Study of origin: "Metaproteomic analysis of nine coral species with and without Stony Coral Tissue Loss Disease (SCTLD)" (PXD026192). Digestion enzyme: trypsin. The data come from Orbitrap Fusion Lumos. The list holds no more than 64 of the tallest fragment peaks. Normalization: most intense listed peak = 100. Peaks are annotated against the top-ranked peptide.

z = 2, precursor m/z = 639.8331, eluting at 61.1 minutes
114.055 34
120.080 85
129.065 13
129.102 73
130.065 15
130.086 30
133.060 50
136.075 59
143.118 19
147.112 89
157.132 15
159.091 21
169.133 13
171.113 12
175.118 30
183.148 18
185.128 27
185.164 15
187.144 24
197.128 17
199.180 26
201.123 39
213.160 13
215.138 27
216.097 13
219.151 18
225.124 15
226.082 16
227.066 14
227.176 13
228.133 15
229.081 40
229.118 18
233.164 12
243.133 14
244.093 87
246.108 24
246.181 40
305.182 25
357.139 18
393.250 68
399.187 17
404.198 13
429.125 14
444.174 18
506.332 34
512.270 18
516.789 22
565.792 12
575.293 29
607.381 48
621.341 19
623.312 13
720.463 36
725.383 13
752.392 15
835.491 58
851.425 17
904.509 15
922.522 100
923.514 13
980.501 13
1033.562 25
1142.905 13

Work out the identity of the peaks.
147.11 (y1 +K); 246.18 (y2 +V); 393.25 (y3 +F); 506.33 (y4 +L); 607.38 (y5 +T); 720.46 (y6 +L); 835.49 (y7 +D); 922.52 (y8 +S); 114.06 (b1 +[Acetyl]-A); 229.08 (b2 +D); 357.14 (b3 +Q); 444.17 (b4 +S); 129.10 (y1-18); 130.09 (y1-17); 904.51 (y8-18); 1033.56 (y9-17); 516.79 (y9-18^2); 187.14 (internal-LT-28); 197.13 (internal-LT-18); 201.12 (internal-DL-28); 215.14 (internal-LT); 216.10 (internal-QS); 229.12 (internal-DL); 244.09 (internal-DQ); 120.08 (imm F)

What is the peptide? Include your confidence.
[Acetyl]-ADQSDLTLFVK (high)

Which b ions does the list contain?
b1, b2, b3 and b4.

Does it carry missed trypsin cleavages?
The peptide contains none.

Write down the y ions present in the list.
y1, y2, y3, y4, y5, y6, y7 and y8.

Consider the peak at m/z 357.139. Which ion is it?
The peak at m/z 357.139 is b3: the first 3 residues (ADQ), charge 1+.